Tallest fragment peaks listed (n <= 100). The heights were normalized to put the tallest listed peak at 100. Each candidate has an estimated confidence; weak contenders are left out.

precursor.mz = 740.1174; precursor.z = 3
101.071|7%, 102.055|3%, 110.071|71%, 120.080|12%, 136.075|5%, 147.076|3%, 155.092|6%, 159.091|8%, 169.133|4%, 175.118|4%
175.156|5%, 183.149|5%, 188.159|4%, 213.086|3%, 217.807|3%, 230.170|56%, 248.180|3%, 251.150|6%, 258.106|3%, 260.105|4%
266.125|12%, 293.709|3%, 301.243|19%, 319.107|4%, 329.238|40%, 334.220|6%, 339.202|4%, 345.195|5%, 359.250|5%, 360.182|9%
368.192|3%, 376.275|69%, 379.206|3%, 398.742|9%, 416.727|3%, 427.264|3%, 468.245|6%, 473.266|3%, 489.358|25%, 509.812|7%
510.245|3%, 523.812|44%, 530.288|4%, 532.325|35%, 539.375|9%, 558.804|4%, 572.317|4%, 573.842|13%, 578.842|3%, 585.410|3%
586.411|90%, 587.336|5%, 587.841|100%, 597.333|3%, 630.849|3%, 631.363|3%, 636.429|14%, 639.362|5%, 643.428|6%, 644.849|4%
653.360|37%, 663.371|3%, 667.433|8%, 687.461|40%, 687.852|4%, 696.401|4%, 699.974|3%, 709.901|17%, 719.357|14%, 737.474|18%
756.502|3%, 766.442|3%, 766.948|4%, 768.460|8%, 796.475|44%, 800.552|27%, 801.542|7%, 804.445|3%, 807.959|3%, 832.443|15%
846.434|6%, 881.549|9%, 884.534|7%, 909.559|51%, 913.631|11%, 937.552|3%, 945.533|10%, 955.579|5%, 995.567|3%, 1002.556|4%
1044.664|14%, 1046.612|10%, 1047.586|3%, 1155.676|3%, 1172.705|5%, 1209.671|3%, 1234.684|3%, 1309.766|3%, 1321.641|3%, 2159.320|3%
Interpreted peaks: 376.275 [y(1)], 489.358 [y(2)], 586.411 [y(3)], 293.709 [y(3)++], 687.461 [y(4)], 913.631 [y(6)], 1044.664 [y(7)], 329.238 [b(1)], 539.375 [b(3)], 667.433 [b(4)], 796.475 [b(5)], 909.559 [b(6)], 1046.612 [b(7)], 523.812 [b(7)++], 587.841 [b(8)++], 653.360 [b(9)++], 709.901 [b(10)++], 766.442 [b(11)++], 359.250 [y(1)-NH3], 578.842 [b(8)-H2O++], 644.849 [b(9)-NH3++], 807.959 [b(12)-H2O++], 301.243 [a(1)], 251.150 [internal-LH], 258.106 [internal-QE], 260.105 [internal-QM], 266.125 [internal-HQ], 339.202 [internal-PLQ], 379.206 [internal-LHQ], 468.245 [internal-PLQE], 510.245 [internal-LHQM], 101.071 [imm. Q], 102.055 [imm. E], 110.071 [imm. H], 230.170 [intact tag], 766.948 [b(11)++ M+1]
Proposed peptide: [TMT6plex]-VPLQELHQMILTPIK[TMT6plex]
Certainty: 99%
Formula: C97[13C]8H178N22[15N]2O25S; Calculated monoisotopic mass: 2217.3325 Da; Mass error: -0.9 ppm; Explained intensity: 67%; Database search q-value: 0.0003; Protein: Protein Smaug homolog 1 (SAMD4A, A0A8V0ZEY7); Location: 402-416; Observed mass: 2217.330 Da; Residues whose order the peaks leave open: P2-L3

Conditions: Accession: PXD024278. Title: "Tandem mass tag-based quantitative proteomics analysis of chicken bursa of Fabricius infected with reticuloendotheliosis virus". Taxonomy: Gallus gallus. The sample: strain: specific-pathogen-free chicken; material: bursa of Fabricius; fraction: 5. The protease here was trypsin. Precursors were fragmented using HCD; instrument: Q Exactive Plus.